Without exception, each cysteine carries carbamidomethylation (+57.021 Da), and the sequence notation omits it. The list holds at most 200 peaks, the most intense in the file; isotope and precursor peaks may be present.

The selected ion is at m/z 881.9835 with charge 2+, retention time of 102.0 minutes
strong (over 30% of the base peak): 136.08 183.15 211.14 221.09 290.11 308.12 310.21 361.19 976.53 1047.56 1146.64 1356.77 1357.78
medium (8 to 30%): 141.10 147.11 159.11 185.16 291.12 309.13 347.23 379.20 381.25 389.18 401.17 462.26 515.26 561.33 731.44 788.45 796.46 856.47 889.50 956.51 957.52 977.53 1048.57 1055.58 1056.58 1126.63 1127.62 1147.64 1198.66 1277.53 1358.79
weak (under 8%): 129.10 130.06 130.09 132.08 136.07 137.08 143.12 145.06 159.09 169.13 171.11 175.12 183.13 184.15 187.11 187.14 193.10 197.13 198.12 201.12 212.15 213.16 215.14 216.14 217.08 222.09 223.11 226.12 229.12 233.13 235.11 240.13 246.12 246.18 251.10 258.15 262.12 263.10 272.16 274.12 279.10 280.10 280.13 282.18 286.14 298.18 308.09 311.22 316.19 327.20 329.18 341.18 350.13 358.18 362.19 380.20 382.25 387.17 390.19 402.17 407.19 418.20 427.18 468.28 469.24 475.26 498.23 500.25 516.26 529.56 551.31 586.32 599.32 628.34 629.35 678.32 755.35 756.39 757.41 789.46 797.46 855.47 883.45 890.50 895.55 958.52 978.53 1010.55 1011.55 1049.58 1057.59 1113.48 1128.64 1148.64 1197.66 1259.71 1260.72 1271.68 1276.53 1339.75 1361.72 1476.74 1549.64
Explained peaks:
290.11: b3-H2O
183.15: internal-PI-CO
308.12: b3
1356.77: y14
211.14: internal-PI
1357.78: y14 13C
1047.56: y11
221.09: b2
1146.64: y12
136.08: Imm-Y
310.21: internal-VPI
976.53: y10
1048.57: y11 13C
379.20: a4
1147.64: y12 13C
788.45: y8
1358.79: y14 13C2
389.18: b4-H2O
977.53: y10 13C
381.25: internal-PIVA
889.50: y9
462.26: y4
159.11: internal-SV-CO
309.13: b3 13C
347.23: y3
291.12: b3-H2O 13C
147.11: y1
561.33: y5
185.16: internal-IV-CO
731.44: y7
789.46: y8 13C
213.16: internal-IV
1260.72: y13 13C
184.15: internal-PI-CO 13C
978.53: y10 13C2
1049.58: y11 13C2
1259.71: y13
311.22: internal-VPI 13C
599.32: b6-H2O
212.15: internal-PI 13C
129.10: y1-H2O
890.50: y9 13C
1148.64: y12 13C2
222.09: b2 13C
280.13: a3
329.18: internal-TGGL
380.20: a4 13C
1339.75: y14-NH3
171.11: internal-VA
382.25: internal-PIVA 13C
390.19: b4-H2O 13C
468.28: internal-PIVAS
258.15: internal-VAS
407.19: b4
193.10: a2
130.09: y1-NH3
143.12: internal-VA-CO
187.11: internal-SV
137.08: Imm-Y 13C
246.18: y2
240.13: internal-VAS-H2O
341.18: internal-GSVP
217.08: internal-DT
201.12: internal-TV
327.20: internal-GGLV
197.13: internal-VP
145.06: internal-GS
169.13: internal-VP-CO
Match: YGSVPIVASTGGLVDTVK
Estimated probability: 0.99
Mods: none | Precursor error: +0.7 ppm | Intensity explained: 72% | Residues whose order the peaks leave open: Y1-G2, G12-L13
Looks chimeric with: DGIDYAAVTVQLPGGER, charge 2, m/z 880.94; its peaks: y1 175.12, b3 286.14, b4 401.17, y5 515.26, y6 628.34, y8 855.47, y9 956.51, y12 1197.66

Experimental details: Material from Glycine max was analysed. Proteins were proteolysed with trypsin. Tandem mass spectra were obtained on Q Exactive HF.